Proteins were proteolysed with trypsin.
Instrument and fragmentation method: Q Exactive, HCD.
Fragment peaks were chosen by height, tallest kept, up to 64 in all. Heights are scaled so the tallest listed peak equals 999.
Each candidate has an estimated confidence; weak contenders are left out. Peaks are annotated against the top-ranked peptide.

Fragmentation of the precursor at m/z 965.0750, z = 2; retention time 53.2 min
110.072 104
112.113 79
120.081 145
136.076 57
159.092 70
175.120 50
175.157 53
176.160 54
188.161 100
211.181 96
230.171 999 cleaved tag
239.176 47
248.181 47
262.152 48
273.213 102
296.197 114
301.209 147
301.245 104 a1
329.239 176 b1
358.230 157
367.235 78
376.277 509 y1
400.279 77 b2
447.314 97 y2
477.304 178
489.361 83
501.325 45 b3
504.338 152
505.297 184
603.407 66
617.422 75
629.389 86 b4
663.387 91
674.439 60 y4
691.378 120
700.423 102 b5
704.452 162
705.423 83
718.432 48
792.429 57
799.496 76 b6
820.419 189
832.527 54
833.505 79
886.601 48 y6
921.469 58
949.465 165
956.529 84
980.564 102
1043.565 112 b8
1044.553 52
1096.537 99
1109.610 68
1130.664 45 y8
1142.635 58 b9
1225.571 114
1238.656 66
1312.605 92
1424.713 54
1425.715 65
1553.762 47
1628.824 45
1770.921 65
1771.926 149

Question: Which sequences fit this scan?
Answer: [TMT6plex]-VATQAVEDVLNIAK[TMT6plex]
How sure: 99%